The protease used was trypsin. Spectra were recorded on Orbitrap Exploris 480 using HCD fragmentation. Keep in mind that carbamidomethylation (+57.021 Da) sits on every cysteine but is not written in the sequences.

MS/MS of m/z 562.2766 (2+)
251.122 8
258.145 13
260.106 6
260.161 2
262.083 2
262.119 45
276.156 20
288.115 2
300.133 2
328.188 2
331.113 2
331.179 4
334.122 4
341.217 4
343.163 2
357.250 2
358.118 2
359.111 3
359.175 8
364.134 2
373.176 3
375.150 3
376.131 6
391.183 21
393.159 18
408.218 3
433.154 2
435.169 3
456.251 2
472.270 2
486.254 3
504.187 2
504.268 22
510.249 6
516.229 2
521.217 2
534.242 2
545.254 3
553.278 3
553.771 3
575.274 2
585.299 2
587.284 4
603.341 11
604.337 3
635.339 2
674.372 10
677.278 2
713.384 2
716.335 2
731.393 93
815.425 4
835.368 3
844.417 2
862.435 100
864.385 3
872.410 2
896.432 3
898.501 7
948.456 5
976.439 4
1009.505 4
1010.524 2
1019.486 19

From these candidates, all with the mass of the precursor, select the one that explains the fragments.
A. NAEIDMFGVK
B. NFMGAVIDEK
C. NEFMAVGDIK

Final answer: B, NFMGAVIDEK.

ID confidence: 99%
Peak assignments: 862.44 is y8, 731.39 is y7, 262.12 is b2, 504.27 is y4, 391.18 is y3, 276.16 is y2, 393.16 is b3, 258.15 is y2-H2O, 603.34 is y5, 674.37 is y6, 359.18 is internal MGAV, 376.13 is b3-NH3, 260.11 is internal MGA, 1009.51 is y9, 341.22 is internal GAVI, 375.15 is b3-H2O, 373.18 is y3-H2O, 486.25 is y4-H2O, 328.19 is internal VID, 713.38 is y7-H2O, 504.19 is b5-NH3, 433.15 is b4-NH3, 521.22 is b5, 844.42 is y8-H2O